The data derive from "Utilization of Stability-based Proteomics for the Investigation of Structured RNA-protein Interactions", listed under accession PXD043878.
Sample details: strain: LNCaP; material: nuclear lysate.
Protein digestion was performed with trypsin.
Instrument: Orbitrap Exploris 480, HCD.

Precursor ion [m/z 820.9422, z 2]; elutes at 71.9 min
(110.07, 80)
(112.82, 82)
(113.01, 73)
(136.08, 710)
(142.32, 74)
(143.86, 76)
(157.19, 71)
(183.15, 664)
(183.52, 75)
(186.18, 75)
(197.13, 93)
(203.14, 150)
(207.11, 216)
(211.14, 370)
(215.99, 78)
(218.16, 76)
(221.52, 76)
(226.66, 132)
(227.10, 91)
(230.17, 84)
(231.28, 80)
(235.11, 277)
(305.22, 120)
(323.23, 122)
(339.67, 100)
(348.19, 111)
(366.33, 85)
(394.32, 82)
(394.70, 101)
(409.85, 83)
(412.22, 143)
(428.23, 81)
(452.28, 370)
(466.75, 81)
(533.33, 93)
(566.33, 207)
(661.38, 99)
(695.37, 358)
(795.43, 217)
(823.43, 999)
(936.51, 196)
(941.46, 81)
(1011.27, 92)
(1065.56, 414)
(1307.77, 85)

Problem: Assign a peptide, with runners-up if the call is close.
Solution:
1) [+304.2071]-FNEQIEPIYAL (confident, 99%)

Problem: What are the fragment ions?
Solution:
* 136.08 = Imm-Y
* 183.15 = int(PI-CO)
* 203.14 = y2
* 207.11 = int(YA-CO)
* 211.14 = int(PI)
* 227.10 = int(EP)
* 235.11 = int(YA)
* 305.22 = tag ion
* 348.19 = y3-H2O
* 452.28 = b1
* 566.33 = b2
* 695.37 = b3
* 795.43 = a4
* 823.43 = b4
* 936.51 = b5
* 1065.56 = b6

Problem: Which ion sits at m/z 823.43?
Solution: m/z 823.43 = b4; the first 4 residues (FNEQ), charge 1+.

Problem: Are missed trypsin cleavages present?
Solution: None were missed.

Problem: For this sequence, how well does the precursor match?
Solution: Error -5.1 ppm vs. calculated m/z 820.9464.